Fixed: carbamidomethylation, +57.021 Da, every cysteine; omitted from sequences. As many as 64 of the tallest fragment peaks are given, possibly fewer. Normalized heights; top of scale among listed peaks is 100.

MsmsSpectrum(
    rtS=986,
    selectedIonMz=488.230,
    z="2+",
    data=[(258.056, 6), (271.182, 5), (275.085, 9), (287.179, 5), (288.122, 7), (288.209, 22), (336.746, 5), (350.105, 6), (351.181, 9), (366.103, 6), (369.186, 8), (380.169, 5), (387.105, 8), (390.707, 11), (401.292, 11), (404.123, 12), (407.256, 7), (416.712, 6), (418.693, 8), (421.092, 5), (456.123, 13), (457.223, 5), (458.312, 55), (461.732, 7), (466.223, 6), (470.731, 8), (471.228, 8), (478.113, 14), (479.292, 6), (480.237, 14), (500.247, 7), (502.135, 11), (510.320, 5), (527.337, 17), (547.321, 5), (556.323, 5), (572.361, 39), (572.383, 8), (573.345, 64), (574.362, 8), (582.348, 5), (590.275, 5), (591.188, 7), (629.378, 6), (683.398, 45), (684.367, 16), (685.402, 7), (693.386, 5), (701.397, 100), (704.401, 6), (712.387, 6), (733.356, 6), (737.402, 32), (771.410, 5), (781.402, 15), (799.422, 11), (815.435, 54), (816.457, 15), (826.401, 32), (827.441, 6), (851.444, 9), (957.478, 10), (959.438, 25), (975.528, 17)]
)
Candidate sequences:
- CNENGLIR (0.90)
Molecular formula: C38H66N14O14S
Intensity explained: 42%
Bonds covered: 6 of 7
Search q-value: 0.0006
Measured neutral mass: 974.445 Da
Identified fragments: b2-NH3 (258.056), y2-NH3 (271.182), b2 (275.085), y2 (288.209), b3-NH3 (387.105), y3 (401.292), b3 (404.123), y4 (458.312), y5 (572.361), y6-H2O (683.398), y6-NH3 (684.367), y6 (701.397), y7 (815.435)

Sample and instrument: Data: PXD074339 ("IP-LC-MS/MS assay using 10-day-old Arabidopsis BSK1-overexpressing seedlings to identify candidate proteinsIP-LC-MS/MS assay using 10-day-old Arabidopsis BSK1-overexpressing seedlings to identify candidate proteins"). The sample is from Arabidopsis thaliana. Peptides were produced with trypsin as the protease. Data were collected with CID fragmentation on timsTOF Pro.